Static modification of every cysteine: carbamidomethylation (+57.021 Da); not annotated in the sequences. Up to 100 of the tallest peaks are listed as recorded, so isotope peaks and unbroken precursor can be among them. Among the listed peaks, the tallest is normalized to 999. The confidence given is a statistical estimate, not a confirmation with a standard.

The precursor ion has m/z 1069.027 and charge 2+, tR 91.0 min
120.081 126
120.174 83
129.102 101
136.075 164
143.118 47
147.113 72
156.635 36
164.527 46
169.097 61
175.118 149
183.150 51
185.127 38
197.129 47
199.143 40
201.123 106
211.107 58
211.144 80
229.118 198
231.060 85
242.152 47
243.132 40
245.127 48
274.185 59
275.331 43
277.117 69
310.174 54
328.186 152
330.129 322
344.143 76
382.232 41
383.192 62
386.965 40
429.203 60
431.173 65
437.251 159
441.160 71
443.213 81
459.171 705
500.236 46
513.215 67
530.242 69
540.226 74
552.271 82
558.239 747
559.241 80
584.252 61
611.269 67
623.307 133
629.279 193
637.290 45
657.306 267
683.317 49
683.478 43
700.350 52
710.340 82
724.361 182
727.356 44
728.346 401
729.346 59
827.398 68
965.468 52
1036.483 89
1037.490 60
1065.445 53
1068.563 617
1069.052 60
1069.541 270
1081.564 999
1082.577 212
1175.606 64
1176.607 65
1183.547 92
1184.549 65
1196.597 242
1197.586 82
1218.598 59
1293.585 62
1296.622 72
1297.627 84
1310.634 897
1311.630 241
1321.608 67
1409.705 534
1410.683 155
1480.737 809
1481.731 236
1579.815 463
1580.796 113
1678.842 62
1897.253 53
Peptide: DDVEVVAVNDPFLTADYVR (confidence 99%)
PTMs: none; Formula: C95H145N23O33; Monoisotopic mass: 2136.0375 Da; Share of listed intensity explained: 69%; Bond coverage: 15 of 18; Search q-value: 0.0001; Observed mass: 2136.039 Da
Interpreted peaks: 175.118 y1, 274.185 y2, 437.251 y3, 552.271 y4, 623.307 y5, 724.361 y6, 1081.564 y9, 1196.597 y10, 1310.634 y11, 1409.705 y12, 1480.737 y13, 1579.815 y14, 231.060 b2, 330.129 b3, 459.171 b4, 558.239 b5, 657.306 b6, 728.346 b7, 441.160 b4-H2O, 540.226 b5-H2O, 710.340 b7-H2O, 431.173 a4, 530.242 a5, 700.350 a7, 199.143 internal-VV, 201.123 internal-VE-CO, 211.107 internal-VE-H2O, 229.118 internal-VE, 245.127 internal-PF, 310.174 internal-VEV-H2O, 328.186 internal-VEV, 344.143 internal-DVE, 443.213 internal-DVEV, 120.081 immonium F, 136.075 immonium Y, 559.241 b5 iso1, 729.346 b7 iso1, 1311.630 y11 iso1, 1481.731 y13 iso1

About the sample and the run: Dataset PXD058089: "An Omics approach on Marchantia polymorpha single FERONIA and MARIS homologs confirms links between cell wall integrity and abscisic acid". Derived from Marchantia polymorpha. Sample details: run type: fraction series; material: thallus with rhizoids; pooled conditions: Tak-1, Tak-2, Mpfer-1, Mpmri-1; extract: strong cation exchange fractionation; fraction: SCX fraction 7. Proteolysis: trypsin. Fragment spectra were generated by HCD and measured on Q Exactive Plus.